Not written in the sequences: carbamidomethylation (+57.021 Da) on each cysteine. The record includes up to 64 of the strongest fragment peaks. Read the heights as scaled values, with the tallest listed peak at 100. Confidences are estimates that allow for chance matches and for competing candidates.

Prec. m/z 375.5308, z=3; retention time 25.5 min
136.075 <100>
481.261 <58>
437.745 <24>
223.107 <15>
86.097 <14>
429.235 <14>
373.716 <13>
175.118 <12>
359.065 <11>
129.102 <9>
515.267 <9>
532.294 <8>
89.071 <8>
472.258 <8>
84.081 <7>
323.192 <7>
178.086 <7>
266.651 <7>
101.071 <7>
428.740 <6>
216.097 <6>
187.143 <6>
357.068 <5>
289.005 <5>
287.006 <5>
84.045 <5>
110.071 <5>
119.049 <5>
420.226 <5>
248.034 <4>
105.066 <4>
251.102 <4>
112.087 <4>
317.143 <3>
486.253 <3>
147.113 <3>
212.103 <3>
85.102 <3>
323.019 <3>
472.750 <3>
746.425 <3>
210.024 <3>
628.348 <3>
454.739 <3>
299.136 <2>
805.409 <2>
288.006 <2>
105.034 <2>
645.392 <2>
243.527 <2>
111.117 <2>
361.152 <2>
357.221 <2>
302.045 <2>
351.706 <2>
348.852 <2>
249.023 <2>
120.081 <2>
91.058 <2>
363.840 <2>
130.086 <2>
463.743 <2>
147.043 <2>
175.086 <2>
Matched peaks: y1 175.118, y5 532.294, y5^2 266.651, y6^2 323.192, y7 746.425, y7^2 373.716, y8^2 437.745, y9^2 481.261, b2 251.102, y5-NH3 515.267, y6-NH3 628.348, y8-H2O^2 428.740, y8-NH3^2 429.235, y9-H2O^2 472.258, y9-NH3^2 472.750, b3-H2O 361.152, a2 223.107, internal-SQ 216.097, internal-SQT-H2O 299.136, internal-SQT 317.143, Q-NH3 immonium 84.045, L/I immonium 86.097, Q immonium 101.071, R-NH3 immonium 112.087, Y immonium 136.075
Match: YSQTIGGSRR - confident, 99%
Error: -2.5 ppm
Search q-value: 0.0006
From protein: Large ribosomal subunit protein eL15 (RpL15, O17445)
Position in protein: 180-189

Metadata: The sample under study is from Drosophila melanogaster. The sample: material: whole adult flies; extract: anti-GFP immunoprecipitate. Digestion protease: trypsin. The peptides were measured on Q Exactive.